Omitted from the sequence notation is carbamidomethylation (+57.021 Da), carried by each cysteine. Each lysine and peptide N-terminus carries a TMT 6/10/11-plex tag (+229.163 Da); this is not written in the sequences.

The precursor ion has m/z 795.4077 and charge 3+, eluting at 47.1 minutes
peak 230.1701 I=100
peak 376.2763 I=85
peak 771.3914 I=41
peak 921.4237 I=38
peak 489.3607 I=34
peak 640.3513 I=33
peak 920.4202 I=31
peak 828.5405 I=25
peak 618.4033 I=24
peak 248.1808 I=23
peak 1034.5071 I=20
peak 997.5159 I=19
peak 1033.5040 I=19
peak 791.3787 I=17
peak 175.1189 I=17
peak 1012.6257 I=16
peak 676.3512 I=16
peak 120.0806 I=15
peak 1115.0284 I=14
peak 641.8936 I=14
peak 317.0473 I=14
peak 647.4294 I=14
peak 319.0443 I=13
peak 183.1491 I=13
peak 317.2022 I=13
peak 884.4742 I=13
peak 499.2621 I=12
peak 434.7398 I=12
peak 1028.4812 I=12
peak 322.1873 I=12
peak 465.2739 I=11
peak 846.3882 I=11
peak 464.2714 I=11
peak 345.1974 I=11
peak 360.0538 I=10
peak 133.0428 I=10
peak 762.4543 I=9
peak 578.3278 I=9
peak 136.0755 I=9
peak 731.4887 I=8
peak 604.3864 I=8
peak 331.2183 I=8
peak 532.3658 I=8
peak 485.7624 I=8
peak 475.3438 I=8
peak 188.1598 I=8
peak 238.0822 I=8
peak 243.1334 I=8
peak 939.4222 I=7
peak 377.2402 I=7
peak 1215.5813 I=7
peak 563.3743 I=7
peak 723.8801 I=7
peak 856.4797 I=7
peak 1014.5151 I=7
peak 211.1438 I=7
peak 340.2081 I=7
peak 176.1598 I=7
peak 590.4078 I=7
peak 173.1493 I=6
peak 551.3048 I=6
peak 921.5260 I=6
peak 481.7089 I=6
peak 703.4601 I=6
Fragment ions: immonium F at 120.0806, immonium C(cam) at 133.0428, cleaved tag at 230.1701, y1 at 376.2763, b1 at 377.2402, b2 at 464.2714, y2 at 489.3607, y3 at 590.4078, y4 at 647.4294, b4 at 676.3512, y5 at 762.4543, b5 at 791.3787, b6 at 920.4202, b7 at 1033.5040, b7 isotope at 1034.5071
Rank 1: FSPDDELLASCSADGTLK [99%]
Modifications: only the fixed ones | Calculated monoisotopic mass: 2383.1983 Da | Matched intensity: 39% | Cleavages seen: 11 of 17 | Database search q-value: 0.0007 | Source protein: Apoptotic protease-activating factor 1 (Apaf1, Q9EPV5) | Protein's organism: Rattus norvegicus | Observed mass: 2383.201 Da | Residues whose order the peaks leave open: P3-D4, L8-A13

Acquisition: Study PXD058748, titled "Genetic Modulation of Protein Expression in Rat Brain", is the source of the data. This one is from Rattus norvegicus. Experimental condition: material: whole brain. The enzyme used for digestion was trypsin. MS2 spectra: HCD, acquired on Orbitrap Fusion.